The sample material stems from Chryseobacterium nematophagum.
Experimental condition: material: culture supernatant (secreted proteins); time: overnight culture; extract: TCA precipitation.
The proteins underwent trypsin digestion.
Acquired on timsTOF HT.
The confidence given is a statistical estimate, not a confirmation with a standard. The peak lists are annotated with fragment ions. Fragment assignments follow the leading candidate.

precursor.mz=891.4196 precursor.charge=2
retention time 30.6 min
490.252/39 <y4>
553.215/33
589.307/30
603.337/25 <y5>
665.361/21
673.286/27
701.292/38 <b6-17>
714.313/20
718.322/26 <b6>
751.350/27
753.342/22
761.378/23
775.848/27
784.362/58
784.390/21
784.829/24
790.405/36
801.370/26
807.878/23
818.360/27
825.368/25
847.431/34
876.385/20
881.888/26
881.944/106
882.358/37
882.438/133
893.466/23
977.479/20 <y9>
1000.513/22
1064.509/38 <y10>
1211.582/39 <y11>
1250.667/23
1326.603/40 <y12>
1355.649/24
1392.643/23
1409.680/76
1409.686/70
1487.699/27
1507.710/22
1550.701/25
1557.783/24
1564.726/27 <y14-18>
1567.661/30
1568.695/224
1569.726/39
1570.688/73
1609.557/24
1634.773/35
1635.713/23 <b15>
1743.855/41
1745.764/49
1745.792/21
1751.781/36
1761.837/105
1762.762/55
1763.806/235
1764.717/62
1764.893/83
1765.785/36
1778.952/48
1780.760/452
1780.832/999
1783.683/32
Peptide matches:
  QAQQDFSEGSTIVEDK (0.90)
Modified residues: none
Precursor error: +7.4 ppm
Intensity explained: 7%
Bonds covered: 7 of 15
Neutral mass: 1780.825 Da
Residues whose order the peaks leave open: Q1-Q4, E8-T11, V13-D15